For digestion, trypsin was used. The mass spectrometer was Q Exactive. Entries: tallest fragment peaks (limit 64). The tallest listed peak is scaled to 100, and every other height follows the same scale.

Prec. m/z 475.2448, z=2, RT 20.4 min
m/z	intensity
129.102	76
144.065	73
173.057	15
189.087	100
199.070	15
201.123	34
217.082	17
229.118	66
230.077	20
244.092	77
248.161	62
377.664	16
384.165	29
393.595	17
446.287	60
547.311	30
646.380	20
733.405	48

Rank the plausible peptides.
DTSVEGLTK (99%)

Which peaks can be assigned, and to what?
y1-H2O+ = 129.102, a2+ = 189.087, b2-H2O+ = 199.070, y4-NH3++ = 201.123, b2+ = 217.082, internal VE = 229.118, y2+ = 248.161, y5+ = 547.311, y6+ = 646.380, y7+ = 733.405

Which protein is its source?
Dihydrolipoyl dehydrogenase (AFUA_2G02100, Q4WIE8, Aspergillus fumigatus), residues 134 to 142.